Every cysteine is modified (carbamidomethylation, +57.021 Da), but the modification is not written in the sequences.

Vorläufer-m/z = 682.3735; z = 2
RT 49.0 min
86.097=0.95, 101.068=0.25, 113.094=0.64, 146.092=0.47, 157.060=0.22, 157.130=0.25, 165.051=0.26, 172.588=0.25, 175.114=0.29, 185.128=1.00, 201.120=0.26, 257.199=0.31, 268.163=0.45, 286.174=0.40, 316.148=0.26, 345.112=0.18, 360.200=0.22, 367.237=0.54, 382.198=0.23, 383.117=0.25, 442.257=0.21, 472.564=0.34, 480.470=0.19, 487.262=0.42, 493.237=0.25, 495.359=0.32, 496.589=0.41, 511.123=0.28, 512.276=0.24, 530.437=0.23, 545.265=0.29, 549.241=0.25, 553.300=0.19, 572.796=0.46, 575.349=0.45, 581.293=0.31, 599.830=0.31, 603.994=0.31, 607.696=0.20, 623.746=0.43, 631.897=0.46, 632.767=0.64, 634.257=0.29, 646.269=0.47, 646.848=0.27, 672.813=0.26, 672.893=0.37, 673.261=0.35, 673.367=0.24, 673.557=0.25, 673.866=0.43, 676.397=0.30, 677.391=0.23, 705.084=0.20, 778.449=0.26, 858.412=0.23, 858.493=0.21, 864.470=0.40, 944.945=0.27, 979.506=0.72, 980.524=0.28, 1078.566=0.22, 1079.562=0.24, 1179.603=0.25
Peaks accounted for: [(86.097, "imm(L/I)"), (157.130, "a2"), (185.128, "b2"), (268.163, "b3-H2O"), (286.174, "b3"), (316.148, "int. TVD"), (367.237, "b4-H2O"), (575.349, "y5"), (581.293, "y11-H2O²⁺"), (646.848, "y12²⁺"), (673.367, "precursor-H2O²⁺"), (673.866, "precursor-NH3²⁺"), (676.397, "y6"), (858.412, "b9-H2O"), (864.470, "y8"), (979.506, "y9"), (1078.566, "y10"), (1079.562, "y10 iso1"), (1179.603, "y11")]
Peptide call: AITVDSTTSVTIR
Match probability: 99%
Theoretical neutral mass: 1362.7355 Da
Error: -2.2 ppm
Backbone bonds with an ion: 7 of 12
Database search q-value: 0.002
From protein: glycine--tRNA ligase (L484_013137, W9RM55)
Position in protein: 633-645
Observed mass: 1362.732 Da

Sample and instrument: Taxonomy: Morus alba. For digestion, trypsin was used. Acquisition: CID on 6550 iFunnel Q-TOF LC/MS.